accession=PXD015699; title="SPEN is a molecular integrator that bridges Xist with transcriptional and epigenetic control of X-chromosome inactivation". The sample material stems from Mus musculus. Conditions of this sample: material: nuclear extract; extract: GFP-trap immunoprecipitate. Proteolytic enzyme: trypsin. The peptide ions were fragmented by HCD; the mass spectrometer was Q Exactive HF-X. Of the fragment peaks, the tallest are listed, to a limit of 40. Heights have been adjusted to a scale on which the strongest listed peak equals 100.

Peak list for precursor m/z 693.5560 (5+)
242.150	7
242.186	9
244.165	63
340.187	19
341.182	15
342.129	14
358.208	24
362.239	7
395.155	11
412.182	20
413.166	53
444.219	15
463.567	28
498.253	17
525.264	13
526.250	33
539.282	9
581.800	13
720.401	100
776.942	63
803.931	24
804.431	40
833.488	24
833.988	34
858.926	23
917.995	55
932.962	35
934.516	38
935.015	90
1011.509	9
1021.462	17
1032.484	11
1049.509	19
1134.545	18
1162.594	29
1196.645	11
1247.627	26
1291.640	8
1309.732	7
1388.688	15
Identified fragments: y10 = 1162.59, y12+++ = 463.57, b10 = 1247.63, b14++ = 858.93, y9 = 1049.51, int(PEL) = 340.19, b9 = 1134.55, b8 = 1021.46, y12 = 1388.69, int(PED) = 342.13, y9++ = 525.26, y10++ = 581.80, y9-NH3 = 1032.48, int(PELQA) = 539.28, b2 = 242.19, y11 = 1291.64, y3 = 362.24
Candidate: IKWDEYGEIIKPEDFLVPELQATEEEKSK 0.90
Elemental formula: C158H243N35O52; Theoretical neutral mass: 3462.7446 Da; Matched intensity: 26%; Backbone bonds with an ion: 10 of 28; Protein: Cleavage and polyadenylation specificity factor subunit 2 (Cpsf2, O35218); Residues whose order the peaks leave open: I1-K2, W3-E8, K11-D14, F15-V17, Q21-E26, K27-K29